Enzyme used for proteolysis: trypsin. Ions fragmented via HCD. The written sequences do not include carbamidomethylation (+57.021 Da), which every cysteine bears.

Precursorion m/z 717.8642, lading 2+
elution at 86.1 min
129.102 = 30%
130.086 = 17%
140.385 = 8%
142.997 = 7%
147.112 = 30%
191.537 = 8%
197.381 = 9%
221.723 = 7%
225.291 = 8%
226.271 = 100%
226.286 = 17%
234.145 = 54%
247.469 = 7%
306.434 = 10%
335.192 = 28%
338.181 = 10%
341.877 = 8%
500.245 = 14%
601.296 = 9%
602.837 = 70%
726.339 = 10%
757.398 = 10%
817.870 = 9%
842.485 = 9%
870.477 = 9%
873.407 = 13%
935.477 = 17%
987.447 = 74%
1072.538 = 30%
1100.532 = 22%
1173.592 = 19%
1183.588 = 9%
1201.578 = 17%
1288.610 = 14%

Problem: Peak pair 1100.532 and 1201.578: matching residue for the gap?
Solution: The gap equals 101.046 and corresponds to threonine (T), which has a residue mass of 101.048.

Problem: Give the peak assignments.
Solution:
- b8, 987.447
- y10^2, 602.837
- y2, 234.145
- y1-H2O, 129.102
- y1, 147.112
- a9, 1072.538
- y3, 335.192
- b9, 1100.532
- a10, 1173.592
- y8, 935.477
- y1-NH3, 130.086
- b10, 1201.578
- b4, 500.245
- b11, 1288.610
- b7, 873.407
- b6, 726.339
- b10^2, 601.296

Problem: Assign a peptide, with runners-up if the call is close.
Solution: DDLRPEFNITSK
Conf.: confident, 99%